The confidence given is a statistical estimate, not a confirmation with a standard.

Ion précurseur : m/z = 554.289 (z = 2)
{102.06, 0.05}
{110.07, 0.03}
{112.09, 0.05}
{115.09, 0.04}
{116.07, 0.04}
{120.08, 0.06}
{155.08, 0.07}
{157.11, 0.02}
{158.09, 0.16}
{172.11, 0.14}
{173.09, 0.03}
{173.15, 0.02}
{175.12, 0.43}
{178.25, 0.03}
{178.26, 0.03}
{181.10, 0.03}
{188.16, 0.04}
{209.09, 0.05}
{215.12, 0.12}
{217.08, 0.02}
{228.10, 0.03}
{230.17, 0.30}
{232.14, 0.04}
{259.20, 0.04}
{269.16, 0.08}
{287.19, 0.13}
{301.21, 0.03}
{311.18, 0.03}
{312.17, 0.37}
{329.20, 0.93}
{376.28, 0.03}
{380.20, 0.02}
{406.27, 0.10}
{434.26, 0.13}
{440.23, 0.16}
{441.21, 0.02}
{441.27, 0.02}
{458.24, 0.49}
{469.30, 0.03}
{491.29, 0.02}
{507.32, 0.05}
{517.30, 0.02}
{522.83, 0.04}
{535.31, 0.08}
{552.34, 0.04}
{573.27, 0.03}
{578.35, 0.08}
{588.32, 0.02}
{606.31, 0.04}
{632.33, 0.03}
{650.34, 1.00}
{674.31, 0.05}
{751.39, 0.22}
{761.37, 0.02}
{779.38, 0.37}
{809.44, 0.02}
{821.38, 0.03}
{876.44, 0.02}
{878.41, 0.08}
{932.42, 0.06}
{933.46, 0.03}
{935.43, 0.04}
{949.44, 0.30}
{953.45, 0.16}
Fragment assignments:
mz,ion
102.06,Imm-E
112.09,Imm-R-NH3
120.08,Imm-F
155.08,int(PG)
157.11,y1-H2O
158.09,y1-NH3
175.12,y1
215.12,y2-NH3
217.08,int(TN(deam))
230.17,cleaved tag
232.14,y2
259.20,a1
287.19,b1
311.18,y3-H2O
312.17,y3-NH3
329.20,y3
406.27,a2
434.26,b2
440.23,y4-H2O
441.21,y4-NH3
458.24,y4
507.32,a3
517.30,b3-H2O
535.31,b3
573.27,y5
632.33,b4-H2O
650.34,b4
674.31,y6
751.39,a5
761.37,b5-H2O
779.38,b5
821.38,y7
876.44,b6
933.46,b7
Proposed peptides:
#1 (tmt)-GFTN(deam)EPGR - very high
Modifications: a TMT 6/10/11-plex tag on the N-terminus and deamidation on N4; Elemental formula: C45[13C]4H75N12[15N]O16; Monoisotopic mass: 1106.5559 Da; Explained intensity: 78%; Backbone bonds with an ion: 7 of 7; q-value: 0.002; Observed mass: 1106.563 Da

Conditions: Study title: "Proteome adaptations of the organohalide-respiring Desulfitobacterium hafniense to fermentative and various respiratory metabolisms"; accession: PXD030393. The sample originates from Desulfitobacterium hafniense DCB-2. Conditions of this sample: strain: DCB-2; material: cells; extract: OFF-Gel peptide fraction; fraction: 07. Protease used: trypsin. The measurements used Orbitrap Fusion Lumos as the mass spectrometer and HCD for fragmentation.